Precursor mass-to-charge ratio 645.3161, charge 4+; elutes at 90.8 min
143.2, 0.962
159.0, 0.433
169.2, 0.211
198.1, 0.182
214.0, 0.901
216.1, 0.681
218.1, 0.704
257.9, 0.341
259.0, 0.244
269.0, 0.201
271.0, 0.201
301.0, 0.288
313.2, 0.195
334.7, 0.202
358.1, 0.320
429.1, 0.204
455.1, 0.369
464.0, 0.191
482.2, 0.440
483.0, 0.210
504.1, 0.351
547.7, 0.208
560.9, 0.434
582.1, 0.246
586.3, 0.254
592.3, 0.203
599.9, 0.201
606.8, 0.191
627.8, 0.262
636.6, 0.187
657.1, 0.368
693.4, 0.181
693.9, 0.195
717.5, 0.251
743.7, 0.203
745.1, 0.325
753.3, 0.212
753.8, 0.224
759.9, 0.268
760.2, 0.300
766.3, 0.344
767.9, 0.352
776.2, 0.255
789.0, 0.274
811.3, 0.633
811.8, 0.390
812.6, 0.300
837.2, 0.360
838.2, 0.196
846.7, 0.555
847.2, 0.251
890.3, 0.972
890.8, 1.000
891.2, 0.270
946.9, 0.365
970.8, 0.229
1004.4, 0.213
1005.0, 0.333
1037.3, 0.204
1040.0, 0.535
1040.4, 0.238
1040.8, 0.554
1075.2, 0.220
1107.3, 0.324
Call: AAASGAAADLSAAADKAKAEAGSAM(+15.99)ADAK
Match probability: 99%
PTMs: oxidation on M25 | Matched intensity: 43% | Bonds covered: 16 of 28 | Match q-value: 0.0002 | Protein match: LIPOPROTEIN (H16_A3341, Q0K6G1) | Location: 61-89
Fragment ions:
143.2 b2
214.0 b3
218.1 y2
301.0 b4
358.1 b5
429.1 b6
482.2 b7-H2O
693.9 y22 3+
717.5 y23 3+
760.2 y25 3+
766.3 y8
776.2 y16 2+
811.3 y17 2+
837.2 y9
838.2 y9 iso1
846.7 y18 2+
890.8 y19 2+
946.9 y20 2+
1005.0 y21 2+
1037.3 y11
1040.0 y22 2+

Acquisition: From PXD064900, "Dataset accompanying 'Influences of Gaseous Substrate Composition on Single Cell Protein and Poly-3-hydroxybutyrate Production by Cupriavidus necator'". The sample derives from Cupriavidus necator H16. Cupriavidus necator was grown in bioreactors on different H2:CO2 gas ratios (1:1, 3:1, 8:1) to study single cell protein and PHB production. Cell pellets were sampled on days 0, 1 and 7 for label-free proteomics to compare protein expression across gas ratios and time. Experimental condition: strain: H16 (ATCC 17699); material: cell pellet; medium: defined minimal medium DSM 55 modified. Proteins were cut into peptides with trypsin. The experiment used Orbitrap Fusion Lumos as its mass spectrometer. Fragments were measured at unit resolution, so match them within 0.5 m/z.